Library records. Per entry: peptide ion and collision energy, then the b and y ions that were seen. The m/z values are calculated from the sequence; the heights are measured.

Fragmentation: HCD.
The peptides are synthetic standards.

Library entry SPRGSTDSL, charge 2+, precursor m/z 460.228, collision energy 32
  (132.102 | 33) [y(1)]
  (185.092 | 1) [b(2)]
  (219.134 | 29) [y(2)]
  (341.193 | 4) [b(3)]
  (351.164 | 9) [b(7)^2+]
  (394.680 | 4) [b(8)^2+]
  (398.215 | 3) [b(4)]
  (485.247 | 7) [b(5)]
  (586.294 | 12) [b(6)]
  (701.321 | 100) [b(7)]
  (735.363 | 1) [y(7)]
  (788.353 | 38) [b(8)]

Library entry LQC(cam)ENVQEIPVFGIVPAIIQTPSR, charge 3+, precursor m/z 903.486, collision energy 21
  (359.204 | 2) [y(3)]
  (460.251 | 4) [y(4)]
  (491.788 | 39) [y(9)^2+]
  (541.322 | 10) [y(10)^2+]
  (588.310 | 4) [y(5)]
  (701.394 | 6) [y(6)]
  (744.334 | 6) [b(6)]
  (797.969 | 24) [y(15)^2+]
  (872.393 | 4) [b(7)]
  (982.568 | 100) [y(9)]
  (1001.436 | 6) [b(8)]
  (1081.636 | 14) [y(10)]
  (1114.520 | 37) [b(9)]
  (1194.720 | 2) [y(11)]
  (1251.742 | 6) [y(12)]
  (1310.641 | 4) [b(11)]
  (1398.810 | 2) [y(13)]
  (1514.731 | 6) [b(13)]
  (1594.932 | 4) [y(15)]
  (1627.815 | 2) [b(14)]
  (1726.883 | 6) [b(15)]

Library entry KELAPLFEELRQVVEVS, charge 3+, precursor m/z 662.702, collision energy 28
  (106.050 | 8) [y(1)]
  (205.118 | 12) [y(2)]
  (258.145 | 1) [b(2)]
  (334.161 | 3) [y(3)]
  (433.229 | 1) [y(4)]
  (442.266 | 5) [b(4)]
  (464.761 | 2) [b(8)^2+]
  (652.403 | 4) [b(6)]
  (663.874 | 4) [b(11)^2+]
  (727.904 | 17) [b(12)^2+]
  (777.438 | 37) [b(13)^2+]
  (799.471 | 2) [b(7)]
  (826.972 | 39) [b(14)^2+]
  (891.493 | 100) [b(15)^2+]
  (928.514 | 1) [b(8)]
  (941.028 | 8) [b(16)^2+]

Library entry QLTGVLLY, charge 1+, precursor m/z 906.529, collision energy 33
  (242.150 | 84) [b(2)]
  (295.165 | 20) [y(2)]
  (343.198 | 31) [b(3)]
  (400.219 | 51) [b(4)]
  (499.287 | 100) [b(5)]
  (612.372 | 58) [b(6)]
  (725.456 | 25) [b(7)]

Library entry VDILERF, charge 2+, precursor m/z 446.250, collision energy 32
  (166.086 | 14) [y(1)]
  (215.103 | 33) [b(2)]
  (322.187 | 12) [y(2)]
  (328.187 | 5) [b(3)]
  (451.230 | 42) [y(3)]
  (564.314 | 92) [y(4)]
  (677.398 | 90) [y(5)]
  (792.425 | 100) [y(6)]

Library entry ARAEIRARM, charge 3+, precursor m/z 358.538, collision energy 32
  (150.058 | 8) [y(1)]
  (228.146 | 29) [b(2)]
  (299.183 | 19) [b(3)]
  (306.159 | 7) [y(2)]
  (323.694 | 95) [y(5)^2+]
  (349.209 | 13) [b(6)^2+]
  (377.197 | 32) [y(3)]
  (388.216 | 4) [y(6)^2+]
  (423.734 | 45) [y(7)^2+]
  (428.225 | 100) [b(4)]
  (541.309 | 5) [b(5)]
  (768.448 | 4) [b(7)]

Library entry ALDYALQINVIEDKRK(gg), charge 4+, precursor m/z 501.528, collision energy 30
  (185.128 | 27) [b(2)]
  (261.156 | 5) [y(1)]
  (273.180 | 3) [y(3)^2+]
  (300.155 | 20) [b(3)]
  (395.214 | 7) [y(5)^2+]
  (410.238 | 3) [y(9)^3+]
  (417.257 | 13) [y(2)]
  (451.756 | 48) [y(6)^2+]
  (463.219 | 20) [b(4)]
  (501.291 | 44) [y(7)^2+]
  (514.298 | 17) [y(12)^3+]
  (534.256 | 48) [b(5)]
  (545.352 | 21) [y(3)]
  (558.312 | 100) [y(8)^2+]
  (614.854 | 98) [y(9)^2+]
  (647.340 | 18) [b(6)]
  (660.379 | 13) [y(4)]
  (678.883 | 55) [y(10)^2+]
  (735.425 | 38) [y(11)^2+]
  (770.944 | 44) [y(12)^2+]
  (775.398 | 11) [b(7)]
  (789.421 | 38) [y(5)]
  (852.476 | 4) [y(13)^2+]
  (902.505 | 41) [y(6)]
  (1001.574 | 10) [y(7)]
  (1115.617 | 11) [y(8)]